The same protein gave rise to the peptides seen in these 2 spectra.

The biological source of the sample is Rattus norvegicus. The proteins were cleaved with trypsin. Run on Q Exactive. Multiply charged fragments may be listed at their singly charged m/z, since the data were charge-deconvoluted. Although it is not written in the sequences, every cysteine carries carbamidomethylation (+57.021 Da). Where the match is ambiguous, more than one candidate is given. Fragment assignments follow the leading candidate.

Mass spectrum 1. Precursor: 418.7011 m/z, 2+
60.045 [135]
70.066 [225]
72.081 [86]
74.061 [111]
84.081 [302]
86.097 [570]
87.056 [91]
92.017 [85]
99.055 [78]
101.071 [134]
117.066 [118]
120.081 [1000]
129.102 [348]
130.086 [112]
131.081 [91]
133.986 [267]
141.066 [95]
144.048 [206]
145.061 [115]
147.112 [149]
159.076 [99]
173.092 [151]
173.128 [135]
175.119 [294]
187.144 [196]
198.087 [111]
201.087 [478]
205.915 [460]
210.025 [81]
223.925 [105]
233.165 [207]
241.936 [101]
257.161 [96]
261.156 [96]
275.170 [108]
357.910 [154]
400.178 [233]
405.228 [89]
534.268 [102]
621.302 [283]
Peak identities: 175.119 y1+ +R; 405.228 y3+ +MV; 534.268 y4+ +E; 621.302 y5+ +S; 145.061 b2+ +GS; 257.161 y2-NH3+; 198.087 b3-H2O+; 117.066 a2+; 60.045 imm S; 72.081 imm V
Rank 1: GSASEMVR (99%)

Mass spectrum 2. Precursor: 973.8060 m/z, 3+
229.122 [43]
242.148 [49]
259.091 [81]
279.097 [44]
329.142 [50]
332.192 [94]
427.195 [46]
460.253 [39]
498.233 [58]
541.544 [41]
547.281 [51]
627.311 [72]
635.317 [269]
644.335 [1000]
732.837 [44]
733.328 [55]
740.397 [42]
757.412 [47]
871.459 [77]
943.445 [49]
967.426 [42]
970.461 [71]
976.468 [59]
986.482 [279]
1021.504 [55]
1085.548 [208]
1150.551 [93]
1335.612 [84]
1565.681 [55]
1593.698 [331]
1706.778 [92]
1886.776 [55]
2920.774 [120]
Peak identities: 332.192 y3+ +NAK; 460.253 y4+ +Q; 547.281 y5+ +S; 644.335 y6+ +P; 757.412 y7+ +I; 871.459 y8+ +N; 986.482 y9+ +D; 1085.548 y10+ +V; 279.097 b2+ +YD; 635.317 b5+ +LSR; 1335.612 b12+; 732.837 b13++ +E; 1593.698 b14+ +E; 1706.778 b15+ +L; 627.311 y6-NH3+; 740.397 y7-NH3+; 242.148 LQ internal; 259.091 EE internal; 329.142 VDN internal; 427.195 PSQN internal; 498.233 PSQNA internal
Rank 1: YDLSRPTTSQGEEELQVDNIPSQNAK (99%)

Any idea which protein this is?
Coiled-coil domain-containing protein 80 (Ccdc80, Q6QD51).

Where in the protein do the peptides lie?
GSASEMVR (112-119), YDLSRPTTSQGEEELQVDNIPSQNAK (509-534).

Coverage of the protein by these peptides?
4% of the sequence (34 out of 949 residues).